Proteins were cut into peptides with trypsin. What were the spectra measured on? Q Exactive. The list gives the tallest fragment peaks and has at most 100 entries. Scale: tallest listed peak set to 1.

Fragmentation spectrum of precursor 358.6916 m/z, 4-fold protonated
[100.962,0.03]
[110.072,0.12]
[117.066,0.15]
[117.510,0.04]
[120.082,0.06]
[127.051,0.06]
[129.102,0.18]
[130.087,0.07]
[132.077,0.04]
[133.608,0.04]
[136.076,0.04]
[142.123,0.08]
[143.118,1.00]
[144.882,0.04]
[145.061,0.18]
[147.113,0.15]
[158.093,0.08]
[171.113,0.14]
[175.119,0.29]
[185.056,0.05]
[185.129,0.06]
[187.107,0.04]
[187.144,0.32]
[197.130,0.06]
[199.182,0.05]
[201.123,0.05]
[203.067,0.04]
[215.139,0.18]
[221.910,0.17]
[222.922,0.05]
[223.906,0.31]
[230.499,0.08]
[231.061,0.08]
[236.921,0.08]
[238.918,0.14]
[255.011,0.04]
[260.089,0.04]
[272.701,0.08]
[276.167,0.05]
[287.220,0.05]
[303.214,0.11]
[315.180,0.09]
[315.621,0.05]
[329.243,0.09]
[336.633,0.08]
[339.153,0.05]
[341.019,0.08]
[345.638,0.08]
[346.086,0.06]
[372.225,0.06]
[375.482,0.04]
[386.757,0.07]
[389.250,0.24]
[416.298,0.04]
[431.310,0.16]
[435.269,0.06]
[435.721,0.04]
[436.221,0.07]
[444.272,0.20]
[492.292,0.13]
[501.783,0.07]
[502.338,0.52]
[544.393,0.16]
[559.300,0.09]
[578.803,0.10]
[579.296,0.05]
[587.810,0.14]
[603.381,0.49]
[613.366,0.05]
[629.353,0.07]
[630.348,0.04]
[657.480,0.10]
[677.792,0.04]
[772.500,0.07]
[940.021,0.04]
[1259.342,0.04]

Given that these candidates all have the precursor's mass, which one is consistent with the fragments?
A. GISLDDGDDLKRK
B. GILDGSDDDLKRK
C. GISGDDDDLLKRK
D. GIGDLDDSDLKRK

GISGDDDDLLKRK, choice C.

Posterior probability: 0.99
Marked peaks: 129.102 is y_1-H2O | 130.087 is y_1-NH3 | 143.118 is a_2 | 147.113 is y_1 | 171.113 is b_2 | 260.089 is int SGD | 272.701 is y_4++ | 303.214 is y_2 | 329.243 is y_5++ | 386.757 is y_6++ | 431.310 is y_3 | 435.269 is y_7-H2O++ | 444.272 is y_7++ | 501.783 is y_8++ | 544.393 is y_4 | 559.300 is y_9++ | 578.803 is y_10-H2O++ | 579.296 is y_10-NH3++ | 587.810 is y_10++ | 657.480 is y_5 | 772.500 is y_6